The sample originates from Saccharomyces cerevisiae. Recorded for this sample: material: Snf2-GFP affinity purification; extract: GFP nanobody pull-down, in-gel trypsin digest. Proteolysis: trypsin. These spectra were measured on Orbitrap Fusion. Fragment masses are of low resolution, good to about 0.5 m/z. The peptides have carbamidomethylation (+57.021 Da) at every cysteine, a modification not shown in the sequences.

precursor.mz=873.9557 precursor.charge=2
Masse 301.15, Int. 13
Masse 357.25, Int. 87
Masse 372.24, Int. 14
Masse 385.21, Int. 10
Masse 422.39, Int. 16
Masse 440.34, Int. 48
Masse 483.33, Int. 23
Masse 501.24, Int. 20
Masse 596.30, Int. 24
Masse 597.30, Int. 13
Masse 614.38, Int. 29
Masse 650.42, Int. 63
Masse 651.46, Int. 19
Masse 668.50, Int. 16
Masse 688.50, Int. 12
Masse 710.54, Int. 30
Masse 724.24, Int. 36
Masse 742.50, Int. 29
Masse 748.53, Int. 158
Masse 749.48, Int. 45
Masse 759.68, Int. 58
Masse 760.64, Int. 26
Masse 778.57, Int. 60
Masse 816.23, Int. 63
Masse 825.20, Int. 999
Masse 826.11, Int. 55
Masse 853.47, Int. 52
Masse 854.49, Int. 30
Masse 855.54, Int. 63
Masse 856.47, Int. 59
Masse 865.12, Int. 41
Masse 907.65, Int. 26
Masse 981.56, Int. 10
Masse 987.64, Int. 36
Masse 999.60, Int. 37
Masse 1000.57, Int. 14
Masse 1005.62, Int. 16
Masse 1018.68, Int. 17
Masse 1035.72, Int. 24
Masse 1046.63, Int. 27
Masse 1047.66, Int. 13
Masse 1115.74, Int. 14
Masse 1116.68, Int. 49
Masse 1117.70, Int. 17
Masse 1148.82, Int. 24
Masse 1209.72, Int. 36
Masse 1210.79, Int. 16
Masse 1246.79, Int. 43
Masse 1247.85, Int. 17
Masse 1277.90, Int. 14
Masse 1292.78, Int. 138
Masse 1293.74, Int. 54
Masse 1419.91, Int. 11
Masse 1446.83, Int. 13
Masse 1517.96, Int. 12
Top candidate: TQAAELQEKPLT[Phospho]PLK (99%)
Modifications: phosphorylation on T12
Backbone bonds with an ion: 8 of 14
Protein's organism: Saccharomyces cerevisiae
Stretches of unproven order: T1-Q2, E8-K9, P10-L11, P13-K15
Peak assignments: 357.25 is y3, 372.24 is b4, 440.34 is y4-H3PO4, 483.33 is b5-H2O, 596.30 is b6-H2O, 614.38 is b6, 650.42 is y6-H3PO4, 710.54 is y13-H3PO4++, 742.50 is b7, 748.53 is y6, 749.48 is y6 iso1, 759.68 is y13++, 778.57 is y7-H3PO4, 825.20 is precursor-H3PO4++, 853.47 is b8-H2O, 865.12 is precursor-H2O++, 907.65 is y8-H3PO4, 981.56 is b9-H2O, 987.64 is y8-H2O, 999.60 is b9, 1000.57 is b9 iso1, 1035.72 is y9-H3PO4, 1116.68 is y9-NH3, 1117.70 is y9-NH3 iso1, 1148.82 is y10-H3PO4, 1209.72 is b11, 1210.79 is b11 iso1, 1246.79 is y10, 1247.85 is y10 iso1, 1277.90 is y11-H3PO4, 1292.78 is b12-H3PO4, 1293.74 is b12-H3PO4 iso1, 1419.91 is y13-H3PO4